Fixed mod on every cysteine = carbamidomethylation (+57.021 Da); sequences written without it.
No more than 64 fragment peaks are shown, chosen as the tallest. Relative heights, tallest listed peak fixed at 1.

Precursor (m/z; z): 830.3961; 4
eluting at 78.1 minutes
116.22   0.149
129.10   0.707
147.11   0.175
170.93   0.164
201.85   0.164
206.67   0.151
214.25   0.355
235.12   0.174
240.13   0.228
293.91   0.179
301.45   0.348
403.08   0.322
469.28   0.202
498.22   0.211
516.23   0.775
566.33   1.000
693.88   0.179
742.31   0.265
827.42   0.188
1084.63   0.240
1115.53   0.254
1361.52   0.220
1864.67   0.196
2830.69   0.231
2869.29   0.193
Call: [Acetyl]-TEKDPEPHLEEDDDELDGKLNYKPPPQK (60%)
Ion assignments:
- y1-H2O, 129.10
- y1, 147.11
- y4, 469.28
- b4-H2O, 498.22
- b4, 516.23
- y5, 566.33
- y19++, 1115.53

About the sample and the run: The sample comes from Sus scrofa domesticus. Proteins were digested with trypsin. Which instrument and fragmentation? Q Exactive HF and HCD.